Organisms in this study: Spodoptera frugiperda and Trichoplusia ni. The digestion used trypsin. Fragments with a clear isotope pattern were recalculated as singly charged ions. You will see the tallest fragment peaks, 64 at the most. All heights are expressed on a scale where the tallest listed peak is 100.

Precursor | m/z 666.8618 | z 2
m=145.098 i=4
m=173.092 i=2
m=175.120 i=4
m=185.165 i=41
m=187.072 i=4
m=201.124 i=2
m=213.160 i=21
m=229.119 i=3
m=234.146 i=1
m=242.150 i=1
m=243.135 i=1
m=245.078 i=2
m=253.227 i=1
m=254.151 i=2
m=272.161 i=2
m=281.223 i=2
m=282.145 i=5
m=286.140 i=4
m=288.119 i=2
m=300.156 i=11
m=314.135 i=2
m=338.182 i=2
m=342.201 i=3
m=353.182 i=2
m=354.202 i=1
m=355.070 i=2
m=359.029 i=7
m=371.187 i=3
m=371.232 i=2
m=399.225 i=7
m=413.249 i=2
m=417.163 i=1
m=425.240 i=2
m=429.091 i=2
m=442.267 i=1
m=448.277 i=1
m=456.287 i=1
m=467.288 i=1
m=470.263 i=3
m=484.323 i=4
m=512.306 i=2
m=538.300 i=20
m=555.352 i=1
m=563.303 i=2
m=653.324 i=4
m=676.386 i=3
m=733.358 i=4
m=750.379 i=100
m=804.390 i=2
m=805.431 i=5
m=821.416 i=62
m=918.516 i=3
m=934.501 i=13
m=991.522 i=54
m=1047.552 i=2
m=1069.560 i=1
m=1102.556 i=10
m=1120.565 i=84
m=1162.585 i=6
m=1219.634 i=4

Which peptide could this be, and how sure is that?
LVEGLAPDTVYR - 0.99

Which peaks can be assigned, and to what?
175.120 -> y1; 185.165 -> a2; 187.072 -> int. EG; 201.124 -> int. TV; 213.160 -> b2; 229.119 -> int. VE; 242.150 -> int. GLA; 282.145 -> int. EGL-H2O; 286.140 -> int. VEG; 300.156 -> int. EGL; 314.135 -> int. PDT; 338.182 -> y2; 342.201 -> b3; 371.232 -> a4; 399.225 -> b4; 512.306 -> b5; 538.300 -> y4; 653.324 -> y5; 733.358 -> y6-NH3; 750.379 -> y6; 804.390 -> y7-NH3; 821.416 -> y7; 934.501 -> y8; 991.522 -> y9; 1102.556 -> y10-H2O; 1120.565 -> y10; 1219.634 -> y11

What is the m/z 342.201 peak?
m/z 342.201 is assigned as b3, that is, the first 3 residues (LVE), charge 1+.

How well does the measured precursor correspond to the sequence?
The m/z calculates to 666.8615, so the error is +0.4 ppm.

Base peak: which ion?
That's y6 at m/z 750.379, in other words the last 6 residues (PDTVYR), charge 1+.